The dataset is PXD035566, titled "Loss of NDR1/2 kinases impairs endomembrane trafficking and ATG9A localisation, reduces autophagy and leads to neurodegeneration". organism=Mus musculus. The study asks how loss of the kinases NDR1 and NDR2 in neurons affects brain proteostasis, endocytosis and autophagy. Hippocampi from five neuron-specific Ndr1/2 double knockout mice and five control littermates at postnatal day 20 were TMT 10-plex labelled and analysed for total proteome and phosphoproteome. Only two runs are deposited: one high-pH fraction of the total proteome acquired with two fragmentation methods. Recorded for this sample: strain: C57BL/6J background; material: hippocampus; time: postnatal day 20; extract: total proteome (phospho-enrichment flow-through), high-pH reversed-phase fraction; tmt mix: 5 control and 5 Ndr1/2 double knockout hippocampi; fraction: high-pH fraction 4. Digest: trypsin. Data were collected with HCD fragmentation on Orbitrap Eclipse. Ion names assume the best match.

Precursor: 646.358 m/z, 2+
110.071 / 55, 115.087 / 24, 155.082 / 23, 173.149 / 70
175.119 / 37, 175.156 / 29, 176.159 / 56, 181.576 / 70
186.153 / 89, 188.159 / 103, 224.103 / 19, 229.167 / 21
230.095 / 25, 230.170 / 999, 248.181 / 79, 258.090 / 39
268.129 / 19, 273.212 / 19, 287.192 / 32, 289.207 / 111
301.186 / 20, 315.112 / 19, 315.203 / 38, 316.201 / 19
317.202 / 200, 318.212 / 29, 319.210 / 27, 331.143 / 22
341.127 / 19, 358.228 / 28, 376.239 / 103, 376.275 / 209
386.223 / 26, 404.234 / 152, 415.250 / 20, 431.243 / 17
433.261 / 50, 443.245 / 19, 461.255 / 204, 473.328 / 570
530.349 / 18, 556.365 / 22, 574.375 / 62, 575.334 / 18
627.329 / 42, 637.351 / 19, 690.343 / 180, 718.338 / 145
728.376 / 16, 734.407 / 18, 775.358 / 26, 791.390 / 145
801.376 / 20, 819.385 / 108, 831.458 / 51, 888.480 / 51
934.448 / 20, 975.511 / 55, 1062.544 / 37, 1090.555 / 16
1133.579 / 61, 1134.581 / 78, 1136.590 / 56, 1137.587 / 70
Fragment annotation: 155.082: int(GP), 230.095: int(PC[Carbamidomethyl]-CO), 230.170: intact tag, 258.090: int(PC[Carbamidomethyl]), 289.207: a1, 315.112: int(GPC[Carbamidomethyl]), 317.202: b1, 376.239: a2, 376.275: y1, 386.223: b2-H2O, 404.234: b2, 433.261: a3, 443.245: b3-H2O, 461.255: b3, 473.328: y2, 556.365: y3-H2O, 574.375: y3, 637.351: precursor-H2O²⁺, 690.343: a5, 718.338: b5, 734.407: y4, 791.390: a6, 801.376: b6-H2O, 819.385: b6, 831.458: y5, 888.480: y6, 975.511: y7
Top candidate: [TMT6plex]-SSGPC[Carbamidomethyl]TPK[TMT6plex]
Match probability: 0.99
Molecular formula: C49[13C]8H96N12[15N]2O17S
Bonds covered: 7 of 7
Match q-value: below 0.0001
Protein: Neuronal tyrosine-phosphorylated phosphoinositide-3-kinase adapter 2 (Nyap2, Q8BM65)
Residues: 341-348
Organism: Mus musculus
Residues the ladder does not order: none